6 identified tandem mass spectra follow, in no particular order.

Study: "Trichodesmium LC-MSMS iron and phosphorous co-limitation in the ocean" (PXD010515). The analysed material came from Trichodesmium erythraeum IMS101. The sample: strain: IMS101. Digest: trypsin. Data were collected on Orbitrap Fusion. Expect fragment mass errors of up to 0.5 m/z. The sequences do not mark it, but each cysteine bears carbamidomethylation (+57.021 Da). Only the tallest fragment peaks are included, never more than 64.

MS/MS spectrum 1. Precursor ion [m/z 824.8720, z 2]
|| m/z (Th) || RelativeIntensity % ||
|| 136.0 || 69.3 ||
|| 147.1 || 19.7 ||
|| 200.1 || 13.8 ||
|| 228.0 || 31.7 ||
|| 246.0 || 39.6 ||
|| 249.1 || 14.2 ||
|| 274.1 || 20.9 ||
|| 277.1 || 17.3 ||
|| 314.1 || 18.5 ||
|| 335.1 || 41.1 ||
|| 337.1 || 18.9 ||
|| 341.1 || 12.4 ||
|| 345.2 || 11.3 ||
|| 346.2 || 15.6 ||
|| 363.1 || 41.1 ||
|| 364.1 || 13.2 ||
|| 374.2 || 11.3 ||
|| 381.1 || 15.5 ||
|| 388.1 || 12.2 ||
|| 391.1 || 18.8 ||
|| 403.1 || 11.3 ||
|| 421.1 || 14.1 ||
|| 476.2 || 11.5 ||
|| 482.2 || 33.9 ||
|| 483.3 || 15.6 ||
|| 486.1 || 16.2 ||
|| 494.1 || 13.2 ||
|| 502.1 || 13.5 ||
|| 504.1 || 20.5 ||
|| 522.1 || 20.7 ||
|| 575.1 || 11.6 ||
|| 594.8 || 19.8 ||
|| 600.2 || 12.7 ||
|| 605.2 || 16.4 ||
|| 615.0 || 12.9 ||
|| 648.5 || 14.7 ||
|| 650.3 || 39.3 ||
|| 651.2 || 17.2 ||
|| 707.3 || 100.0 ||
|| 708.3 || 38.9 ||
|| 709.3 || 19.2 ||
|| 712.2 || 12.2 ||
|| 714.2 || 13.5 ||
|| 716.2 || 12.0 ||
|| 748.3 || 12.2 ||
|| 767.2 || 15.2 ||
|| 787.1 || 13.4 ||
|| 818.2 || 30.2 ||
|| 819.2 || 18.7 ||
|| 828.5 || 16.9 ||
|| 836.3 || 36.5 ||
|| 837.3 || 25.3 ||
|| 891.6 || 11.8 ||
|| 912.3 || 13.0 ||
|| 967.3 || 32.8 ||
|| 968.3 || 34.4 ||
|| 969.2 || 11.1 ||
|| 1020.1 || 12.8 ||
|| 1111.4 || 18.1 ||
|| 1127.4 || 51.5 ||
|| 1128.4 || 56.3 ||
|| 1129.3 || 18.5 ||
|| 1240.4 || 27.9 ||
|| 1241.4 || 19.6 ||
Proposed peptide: SGTYLCMEGPAFSTK
P(correct): 99%
Other candidates: n/a
Fragment assignments: 707.3 -> y7; 136.0 -> Imm-Y; 1127.4 -> y10; 335.1 -> y3; 246.0 -> b3; 650.3 -> y6; 708.3 -> y7 iso1; 836.3 -> y8; 482.2 -> y4; 967.3 -> y9; 228.0 -> b3-H2O; 1240.4 -> y11; 837.3 -> y8 iso1; 522.1 -> b5; 504.1 -> b5-H2O; 147.1 -> y1; 1241.4 -> y11 iso1; 391.1 -> b4-H2O; 651.2 -> y6 iso1; 381.1 -> a4; 494.1 -> a5

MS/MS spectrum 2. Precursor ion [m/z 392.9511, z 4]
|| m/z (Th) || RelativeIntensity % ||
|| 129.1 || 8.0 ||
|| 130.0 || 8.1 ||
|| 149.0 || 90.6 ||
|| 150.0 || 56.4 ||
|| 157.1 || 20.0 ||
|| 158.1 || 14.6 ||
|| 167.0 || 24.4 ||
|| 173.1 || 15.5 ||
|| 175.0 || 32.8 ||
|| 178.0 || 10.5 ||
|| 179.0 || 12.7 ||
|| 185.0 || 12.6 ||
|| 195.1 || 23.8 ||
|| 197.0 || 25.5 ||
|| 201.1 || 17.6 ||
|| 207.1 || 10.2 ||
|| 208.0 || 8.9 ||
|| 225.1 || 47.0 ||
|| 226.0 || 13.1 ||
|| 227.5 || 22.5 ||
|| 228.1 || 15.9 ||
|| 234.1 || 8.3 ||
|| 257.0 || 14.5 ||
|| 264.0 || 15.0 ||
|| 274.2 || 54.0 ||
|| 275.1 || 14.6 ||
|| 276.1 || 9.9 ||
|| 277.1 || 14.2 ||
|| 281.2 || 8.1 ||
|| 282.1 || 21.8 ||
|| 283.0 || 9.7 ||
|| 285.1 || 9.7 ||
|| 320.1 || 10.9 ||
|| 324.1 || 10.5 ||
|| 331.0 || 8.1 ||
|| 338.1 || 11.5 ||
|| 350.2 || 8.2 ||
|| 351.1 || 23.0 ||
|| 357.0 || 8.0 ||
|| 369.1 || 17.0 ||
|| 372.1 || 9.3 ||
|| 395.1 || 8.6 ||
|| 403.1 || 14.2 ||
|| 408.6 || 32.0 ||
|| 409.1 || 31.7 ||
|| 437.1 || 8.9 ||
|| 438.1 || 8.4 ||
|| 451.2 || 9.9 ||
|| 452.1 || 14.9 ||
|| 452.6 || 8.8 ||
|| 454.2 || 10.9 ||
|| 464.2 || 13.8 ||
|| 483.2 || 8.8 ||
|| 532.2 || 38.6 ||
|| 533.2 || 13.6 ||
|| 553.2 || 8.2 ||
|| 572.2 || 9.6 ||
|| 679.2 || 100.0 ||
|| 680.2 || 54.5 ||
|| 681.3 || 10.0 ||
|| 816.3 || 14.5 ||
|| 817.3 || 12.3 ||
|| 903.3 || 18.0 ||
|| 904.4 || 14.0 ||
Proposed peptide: SGHSLALSHFEEVR
P(correct): 99%
Other candidates: n/a
Fragment assignments: 679.2 -> y5; 680.2 -> y5 iso1; 274.2 -> y2; 532.2 -> y4; 175.0 -> y1; 408.6 -> y6^2; 351.1 -> b4-H2O; 282.1 -> b3; 903.3 -> y7; 369.1 -> b4; 264.0 -> b3-H2O; 452.1 -> y7^2; 816.3 -> y6; 257.0 -> y2-NH3; 277.1 -> b6^2; 403.1 -> y3; 464.2 -> b5-H2O; 533.2 -> y4 iso1; 185.0 -> b4^2; 454.2 -> a5; 553.2 -> b6; 357.0 -> y9-H2O^3

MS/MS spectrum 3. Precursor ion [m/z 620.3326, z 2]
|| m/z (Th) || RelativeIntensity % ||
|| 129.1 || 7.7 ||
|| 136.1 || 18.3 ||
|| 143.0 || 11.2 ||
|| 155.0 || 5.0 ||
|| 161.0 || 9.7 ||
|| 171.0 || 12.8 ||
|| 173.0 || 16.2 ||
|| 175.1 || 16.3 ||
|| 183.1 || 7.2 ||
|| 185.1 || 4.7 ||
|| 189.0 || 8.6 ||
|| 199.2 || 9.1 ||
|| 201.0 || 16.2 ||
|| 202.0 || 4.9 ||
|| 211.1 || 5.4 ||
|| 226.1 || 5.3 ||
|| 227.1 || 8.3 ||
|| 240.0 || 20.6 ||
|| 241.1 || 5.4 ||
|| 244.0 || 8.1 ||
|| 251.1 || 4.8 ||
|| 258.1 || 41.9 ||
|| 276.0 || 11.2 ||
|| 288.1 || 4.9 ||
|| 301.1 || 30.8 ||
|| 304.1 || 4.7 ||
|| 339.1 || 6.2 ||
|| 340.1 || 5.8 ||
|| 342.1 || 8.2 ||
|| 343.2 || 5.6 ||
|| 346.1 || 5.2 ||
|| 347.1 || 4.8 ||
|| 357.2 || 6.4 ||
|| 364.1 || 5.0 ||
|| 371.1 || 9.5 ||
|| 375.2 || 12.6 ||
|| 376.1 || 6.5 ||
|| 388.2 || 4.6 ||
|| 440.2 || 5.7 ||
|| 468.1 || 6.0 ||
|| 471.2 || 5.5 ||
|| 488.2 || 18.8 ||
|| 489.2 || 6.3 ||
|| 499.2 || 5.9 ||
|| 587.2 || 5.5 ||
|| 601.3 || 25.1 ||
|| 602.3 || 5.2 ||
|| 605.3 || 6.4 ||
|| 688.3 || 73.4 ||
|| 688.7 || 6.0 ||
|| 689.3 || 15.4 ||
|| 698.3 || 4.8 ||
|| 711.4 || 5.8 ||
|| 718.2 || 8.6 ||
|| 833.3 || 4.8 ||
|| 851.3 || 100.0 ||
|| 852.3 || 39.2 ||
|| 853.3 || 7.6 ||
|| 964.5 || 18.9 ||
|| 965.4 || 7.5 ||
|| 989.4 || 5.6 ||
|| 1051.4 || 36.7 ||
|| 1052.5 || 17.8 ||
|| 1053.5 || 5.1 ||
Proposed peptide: STSLYSILAER
P(correct): 99%
Other candidates: n/a
Fragment assignments: 851.3 -> y7; 688.3 -> y6; 258.1 -> b3-H2O; 852.3 -> y7 iso1; 1051.4 -> y9; 301.1 -> y5^2; 601.3 -> y5; 964.5 -> y8; 488.2 -> y4; 136.1 -> Imm-Y; 1052.5 -> y9 iso1; 175.1 -> y1; 171.0 -> b2-H2O; 375.2 -> y3; 276.0 -> b3; 161.0 -> a2; 371.1 -> b4-H2O; 189.0 -> b2; 965.4 -> y8 iso1; 357.2 -> y3-H2O; 489.2 -> y4 iso1; 471.2 -> y4-NH3; 602.3 -> y5 iso1; 833.3 -> y7-H2O; 304.1 -> y2

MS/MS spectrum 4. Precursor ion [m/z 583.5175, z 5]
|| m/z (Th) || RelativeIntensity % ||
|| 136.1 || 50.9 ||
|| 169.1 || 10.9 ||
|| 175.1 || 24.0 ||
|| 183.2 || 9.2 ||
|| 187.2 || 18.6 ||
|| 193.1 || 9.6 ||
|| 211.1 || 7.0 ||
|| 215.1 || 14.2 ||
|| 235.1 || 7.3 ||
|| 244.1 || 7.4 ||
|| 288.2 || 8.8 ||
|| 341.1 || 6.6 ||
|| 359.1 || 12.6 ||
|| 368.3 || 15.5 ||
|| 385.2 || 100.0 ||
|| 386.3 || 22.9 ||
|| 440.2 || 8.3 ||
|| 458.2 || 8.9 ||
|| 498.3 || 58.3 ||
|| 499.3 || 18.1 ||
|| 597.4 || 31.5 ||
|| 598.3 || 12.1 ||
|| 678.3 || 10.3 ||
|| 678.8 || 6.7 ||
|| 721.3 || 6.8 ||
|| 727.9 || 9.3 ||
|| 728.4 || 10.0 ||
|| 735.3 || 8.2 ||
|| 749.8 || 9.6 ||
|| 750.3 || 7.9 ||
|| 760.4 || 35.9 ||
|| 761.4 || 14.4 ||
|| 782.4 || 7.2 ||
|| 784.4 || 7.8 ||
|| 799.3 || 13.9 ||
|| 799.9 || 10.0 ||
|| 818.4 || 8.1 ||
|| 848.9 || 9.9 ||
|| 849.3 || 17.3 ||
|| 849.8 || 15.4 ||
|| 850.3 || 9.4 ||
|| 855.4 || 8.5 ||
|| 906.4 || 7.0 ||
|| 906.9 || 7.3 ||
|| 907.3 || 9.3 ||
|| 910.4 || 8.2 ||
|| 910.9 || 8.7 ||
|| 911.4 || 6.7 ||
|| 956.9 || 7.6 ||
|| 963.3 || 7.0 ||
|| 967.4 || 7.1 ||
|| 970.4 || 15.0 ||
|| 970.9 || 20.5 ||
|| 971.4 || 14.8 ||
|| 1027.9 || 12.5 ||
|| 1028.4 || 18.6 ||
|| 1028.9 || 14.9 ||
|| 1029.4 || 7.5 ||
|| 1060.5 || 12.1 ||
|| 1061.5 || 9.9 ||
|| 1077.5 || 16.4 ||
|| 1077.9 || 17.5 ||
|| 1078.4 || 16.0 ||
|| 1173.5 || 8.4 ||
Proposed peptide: VDGGEVVSTHIIARPHENLEYVLPIR
P(correct): 90%
Other candidates: n/a
Fragment assignments: 385.2 -> y3; 498.3 -> y4; 136.1 -> Imm-Y; 760.4 -> y6; 597.4 -> y5; 175.1 -> y1; 386.3 -> y3 iso1; 187.2 -> a2; 499.3 -> y4 iso1; 761.4 -> y6 iso1; 215.1 -> b2; 598.3 -> y5 iso1; 193.1 -> y3^2; 458.2 -> b5; 288.2 -> y2; 910.9 -> y15^2; 440.2 -> b5-H2O; 818.4 -> y13^2; 244.1 -> a3; 967.4 -> y16^2; 963.3 -> b10-H2O

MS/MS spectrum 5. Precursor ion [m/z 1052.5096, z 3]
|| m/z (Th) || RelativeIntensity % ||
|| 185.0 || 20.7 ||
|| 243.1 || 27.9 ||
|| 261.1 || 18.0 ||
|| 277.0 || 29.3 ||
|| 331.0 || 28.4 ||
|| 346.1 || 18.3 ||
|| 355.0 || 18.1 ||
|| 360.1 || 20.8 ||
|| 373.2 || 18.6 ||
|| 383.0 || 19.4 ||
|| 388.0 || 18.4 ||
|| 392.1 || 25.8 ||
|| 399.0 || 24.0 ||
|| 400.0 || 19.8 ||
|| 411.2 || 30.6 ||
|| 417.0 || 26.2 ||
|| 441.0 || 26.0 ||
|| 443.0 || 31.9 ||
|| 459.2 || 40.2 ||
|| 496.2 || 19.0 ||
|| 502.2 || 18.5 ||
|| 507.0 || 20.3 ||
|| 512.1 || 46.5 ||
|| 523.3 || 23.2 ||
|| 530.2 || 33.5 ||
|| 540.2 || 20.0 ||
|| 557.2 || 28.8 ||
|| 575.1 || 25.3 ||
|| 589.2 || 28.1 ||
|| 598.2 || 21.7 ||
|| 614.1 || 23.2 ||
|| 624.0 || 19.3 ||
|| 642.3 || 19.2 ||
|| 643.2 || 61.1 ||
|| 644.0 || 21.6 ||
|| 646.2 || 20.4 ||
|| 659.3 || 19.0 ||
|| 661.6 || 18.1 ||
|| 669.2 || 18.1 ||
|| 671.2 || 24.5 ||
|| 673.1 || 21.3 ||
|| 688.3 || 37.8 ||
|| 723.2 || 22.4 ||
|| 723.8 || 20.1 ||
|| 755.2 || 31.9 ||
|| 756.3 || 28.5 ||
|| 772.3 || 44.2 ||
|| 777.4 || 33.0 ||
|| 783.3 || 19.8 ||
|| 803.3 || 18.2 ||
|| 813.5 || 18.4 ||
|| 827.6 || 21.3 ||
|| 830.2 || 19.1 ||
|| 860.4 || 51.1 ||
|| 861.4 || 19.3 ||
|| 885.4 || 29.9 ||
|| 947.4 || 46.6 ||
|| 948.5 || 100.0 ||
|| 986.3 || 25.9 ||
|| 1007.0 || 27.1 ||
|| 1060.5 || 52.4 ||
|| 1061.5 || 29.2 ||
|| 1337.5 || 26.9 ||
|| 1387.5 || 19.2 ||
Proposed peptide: LTEDAIELTEEM[+15.9949]AELDEM[+15.9949]LSGTLSELIK
P(correct): 99%
Other candidates: n/a
Fragment assignments: 643.2 -> b6; 1060.5 -> y10; 860.4 -> y8; 947.4 -> y9; 512.1 -> b5-H2O; 772.3 -> b7; 459.2 -> b4; 530.2 -> b5; 885.4 -> b8; 1061.5 -> y10 iso1; 589.2 -> y5; 243.1 -> y2-NH3; 986.3 -> b9; 644.0 -> b6 iso1; 783.3 -> y14^2; 861.4 -> y8 iso1; 373.2 -> y3; 502.2 -> y4; 803.3 -> y7

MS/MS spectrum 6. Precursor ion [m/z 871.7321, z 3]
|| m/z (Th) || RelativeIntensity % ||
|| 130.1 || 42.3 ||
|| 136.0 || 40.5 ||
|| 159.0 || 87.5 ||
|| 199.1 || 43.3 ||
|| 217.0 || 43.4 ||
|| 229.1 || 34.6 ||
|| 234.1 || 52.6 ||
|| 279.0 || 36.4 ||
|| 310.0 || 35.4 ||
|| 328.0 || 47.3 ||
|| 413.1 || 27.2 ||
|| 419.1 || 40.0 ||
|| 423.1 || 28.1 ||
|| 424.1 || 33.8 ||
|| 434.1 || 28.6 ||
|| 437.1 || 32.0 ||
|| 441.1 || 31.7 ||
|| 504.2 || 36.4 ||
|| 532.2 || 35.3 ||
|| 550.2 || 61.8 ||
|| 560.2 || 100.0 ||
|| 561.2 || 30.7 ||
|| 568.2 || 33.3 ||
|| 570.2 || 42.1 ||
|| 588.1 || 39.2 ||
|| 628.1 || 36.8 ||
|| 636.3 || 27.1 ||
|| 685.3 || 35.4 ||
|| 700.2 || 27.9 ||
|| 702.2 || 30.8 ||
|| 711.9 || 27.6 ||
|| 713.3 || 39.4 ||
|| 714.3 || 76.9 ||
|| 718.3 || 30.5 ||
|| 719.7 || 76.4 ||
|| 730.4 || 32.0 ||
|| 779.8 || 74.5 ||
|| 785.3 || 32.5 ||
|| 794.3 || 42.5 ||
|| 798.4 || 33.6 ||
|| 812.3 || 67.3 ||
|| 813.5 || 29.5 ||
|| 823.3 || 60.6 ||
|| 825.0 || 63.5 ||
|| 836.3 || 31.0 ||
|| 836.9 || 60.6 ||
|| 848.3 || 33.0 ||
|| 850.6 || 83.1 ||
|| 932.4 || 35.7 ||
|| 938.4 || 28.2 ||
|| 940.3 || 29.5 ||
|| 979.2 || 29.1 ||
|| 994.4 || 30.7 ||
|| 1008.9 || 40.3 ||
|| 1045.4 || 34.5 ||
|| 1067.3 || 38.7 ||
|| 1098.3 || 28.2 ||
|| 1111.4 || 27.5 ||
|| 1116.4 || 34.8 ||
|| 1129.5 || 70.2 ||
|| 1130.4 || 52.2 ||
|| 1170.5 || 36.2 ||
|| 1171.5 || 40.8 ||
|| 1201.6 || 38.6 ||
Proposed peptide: ELGHIYVTTDWMPTELESYNSQ
P(correct): 90%
Other candidates: n/a
Fragment assignments: 159.0 -> Imm-W; 1129.5 -> b10; 812.3 -> b7; 550.2 -> b5; 823.3 -> b14^2 or y7-NH3; 234.1 -> y2; 1130.4 -> b10 iso1; 136.0 -> Imm-Y; 1008.9 -> b17^2; 419.1 -> b4-H2O; 713.3 -> b6; 532.2 -> b5-H2O; 437.1 -> b4; 1111.4 -> b10-H2O